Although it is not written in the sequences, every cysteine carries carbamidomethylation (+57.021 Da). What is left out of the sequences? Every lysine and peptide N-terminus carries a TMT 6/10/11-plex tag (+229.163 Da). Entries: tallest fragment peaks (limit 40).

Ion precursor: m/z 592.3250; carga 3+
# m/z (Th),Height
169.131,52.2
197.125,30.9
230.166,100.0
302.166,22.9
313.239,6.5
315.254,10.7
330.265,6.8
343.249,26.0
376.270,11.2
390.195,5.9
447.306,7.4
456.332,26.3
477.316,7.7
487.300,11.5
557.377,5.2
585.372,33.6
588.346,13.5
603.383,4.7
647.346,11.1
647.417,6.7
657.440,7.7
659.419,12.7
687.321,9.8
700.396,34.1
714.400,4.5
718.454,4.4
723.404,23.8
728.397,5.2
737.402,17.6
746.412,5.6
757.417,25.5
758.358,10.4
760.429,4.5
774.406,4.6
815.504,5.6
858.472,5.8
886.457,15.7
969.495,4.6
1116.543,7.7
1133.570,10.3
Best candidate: IIEN[+0.9840]GETEKPVS
Assignment confidence: secure
Intensity explained: 58%; Cleavages seen: 8 of 11; Protein: Oligoribonuclease, mitochondrial (Rexo2, Q9D8S4); Protein positions: 226-237
Fragment matches:
ion	m/z
intact tag	230.166
y(3)	302.166
a(1)	315.254
b(1)	343.249
b(2)	456.332
a(3)	557.377
b(3)	585.372
int TEK	588.346
y(4)	659.419
b(4)	700.396
b(9)-H2O++	728.397
b(9)++	737.402
b(5)	757.417
b(6)	886.457
b(7)-H2O	969.495
b(8)	1116.543

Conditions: Sample source (organism): Mus musculus. Sample details: run type: fraction series; material: striatum; mixed conditions: vehicle + L-dopa and sitagliptin + L-dopa; fraction: fraction 01. Proteins were cut into peptides with trypsin. Spectra were recorded on Orbitrap Exploris 240 using HCD fragmentation.